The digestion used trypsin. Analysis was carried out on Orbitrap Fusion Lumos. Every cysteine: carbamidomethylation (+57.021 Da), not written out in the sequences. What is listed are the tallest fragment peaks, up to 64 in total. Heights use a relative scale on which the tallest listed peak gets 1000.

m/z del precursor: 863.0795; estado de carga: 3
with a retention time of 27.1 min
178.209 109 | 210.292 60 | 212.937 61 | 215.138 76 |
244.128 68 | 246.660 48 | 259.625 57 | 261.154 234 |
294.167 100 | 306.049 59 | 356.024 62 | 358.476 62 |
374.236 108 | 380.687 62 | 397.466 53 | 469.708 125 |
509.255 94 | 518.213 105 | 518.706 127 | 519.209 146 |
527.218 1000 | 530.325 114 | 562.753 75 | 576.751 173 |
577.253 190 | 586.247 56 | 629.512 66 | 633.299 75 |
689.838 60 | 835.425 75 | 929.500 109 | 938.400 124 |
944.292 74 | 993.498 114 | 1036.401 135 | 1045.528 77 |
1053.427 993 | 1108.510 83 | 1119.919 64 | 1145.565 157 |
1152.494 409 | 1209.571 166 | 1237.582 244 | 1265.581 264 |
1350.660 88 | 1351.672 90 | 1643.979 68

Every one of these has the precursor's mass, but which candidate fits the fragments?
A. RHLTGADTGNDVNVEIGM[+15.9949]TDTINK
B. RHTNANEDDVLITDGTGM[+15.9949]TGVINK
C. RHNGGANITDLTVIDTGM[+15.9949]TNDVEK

The peptide is RHTNANEDDVLITDGTGM[+15.9949]TGVINK (B). b and y ions that find a matching peak: 5 for A, 18 for B and 1 for C.

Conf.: almost certain, 99%
Explained peaks:
  527.218 b9 2+
  1053.427 b9
  1152.494 b10
  1265.581 b11
  1237.582 a11
  261.154 y2
  577.253 b10 2+ iso1
  576.751 b10 2+
  1209.571 y12
  519.209 b9-NH3 2+ iso1
  1036.401 b9-NH3
  518.706 b9-NH3 2+
  469.708 b8 2+
  938.400 b8
  530.325 y5
  993.498 y10
  929.500 y10-CH4SO
  374.236 y3
  518.213 b9-H2O 2+
  294.167 b2
  509.255 b4
  1108.510 y11
  215.138 int IT
  633.299 b11 2+
  835.425 y8
  244.128 y2-NH3
  689.838 b12 2+